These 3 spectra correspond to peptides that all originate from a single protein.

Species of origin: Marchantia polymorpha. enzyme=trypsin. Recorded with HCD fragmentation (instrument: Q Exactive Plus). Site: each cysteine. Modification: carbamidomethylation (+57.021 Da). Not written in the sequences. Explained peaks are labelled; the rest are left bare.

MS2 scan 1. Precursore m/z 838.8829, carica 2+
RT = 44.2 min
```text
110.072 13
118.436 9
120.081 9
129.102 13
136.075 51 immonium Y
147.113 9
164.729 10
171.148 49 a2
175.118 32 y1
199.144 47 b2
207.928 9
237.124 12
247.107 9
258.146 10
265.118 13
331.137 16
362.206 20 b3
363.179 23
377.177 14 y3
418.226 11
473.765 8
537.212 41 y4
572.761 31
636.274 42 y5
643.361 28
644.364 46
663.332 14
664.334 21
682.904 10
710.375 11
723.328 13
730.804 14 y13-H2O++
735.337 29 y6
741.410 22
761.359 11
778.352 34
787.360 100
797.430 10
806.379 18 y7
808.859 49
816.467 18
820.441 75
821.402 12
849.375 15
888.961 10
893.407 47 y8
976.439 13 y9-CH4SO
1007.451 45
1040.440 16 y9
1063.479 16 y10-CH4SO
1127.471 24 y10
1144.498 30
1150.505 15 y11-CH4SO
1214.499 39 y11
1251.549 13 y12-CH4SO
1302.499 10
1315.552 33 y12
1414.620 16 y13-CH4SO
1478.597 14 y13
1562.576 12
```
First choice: VVYTSSM[+15.9949]SAVVCSDR
Certainty: 0.99

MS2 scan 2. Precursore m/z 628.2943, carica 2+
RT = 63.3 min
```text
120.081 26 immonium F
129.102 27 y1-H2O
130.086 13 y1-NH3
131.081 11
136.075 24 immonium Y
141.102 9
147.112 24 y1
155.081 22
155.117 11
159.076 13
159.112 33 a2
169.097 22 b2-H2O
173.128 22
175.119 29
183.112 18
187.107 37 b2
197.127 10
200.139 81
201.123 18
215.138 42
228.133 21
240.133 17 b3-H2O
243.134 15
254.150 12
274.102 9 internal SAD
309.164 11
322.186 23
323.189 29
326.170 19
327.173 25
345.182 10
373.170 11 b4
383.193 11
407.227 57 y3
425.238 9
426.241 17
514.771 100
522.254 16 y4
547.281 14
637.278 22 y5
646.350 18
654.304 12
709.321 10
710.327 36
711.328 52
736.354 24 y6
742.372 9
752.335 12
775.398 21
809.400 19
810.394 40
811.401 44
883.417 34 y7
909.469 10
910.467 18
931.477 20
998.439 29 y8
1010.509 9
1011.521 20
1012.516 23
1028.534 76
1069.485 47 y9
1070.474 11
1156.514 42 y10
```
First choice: VSADFVDDPYK
Certainty: 0.99

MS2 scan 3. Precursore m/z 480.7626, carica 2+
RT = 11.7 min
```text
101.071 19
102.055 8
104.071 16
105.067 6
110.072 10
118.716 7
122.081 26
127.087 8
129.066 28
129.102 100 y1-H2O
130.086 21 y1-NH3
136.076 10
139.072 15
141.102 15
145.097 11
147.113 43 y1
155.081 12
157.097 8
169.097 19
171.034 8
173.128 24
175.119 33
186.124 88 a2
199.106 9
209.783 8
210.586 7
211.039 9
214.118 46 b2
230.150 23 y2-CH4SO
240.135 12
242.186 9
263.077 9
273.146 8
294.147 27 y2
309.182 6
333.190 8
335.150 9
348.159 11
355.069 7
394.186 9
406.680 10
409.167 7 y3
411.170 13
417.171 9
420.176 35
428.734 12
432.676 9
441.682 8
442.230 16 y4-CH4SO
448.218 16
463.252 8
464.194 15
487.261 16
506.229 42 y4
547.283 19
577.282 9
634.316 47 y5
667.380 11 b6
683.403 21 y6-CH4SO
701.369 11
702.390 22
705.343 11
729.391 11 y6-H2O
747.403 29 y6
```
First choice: NVLKPDM[+15.9949]K
Certainty: 0.99

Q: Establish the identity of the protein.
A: NAD-dependent epimerase/dehydratase domain-containing protein (AXG93_3105s1010, A0A176WLD9).

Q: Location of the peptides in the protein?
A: VSADFVDDPYK (100-110), VVYTSSMSAVVCSDR (136-150), NVLKPDMK (294-301).

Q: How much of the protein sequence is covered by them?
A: Residue count: 34 covered of 347 total (10%).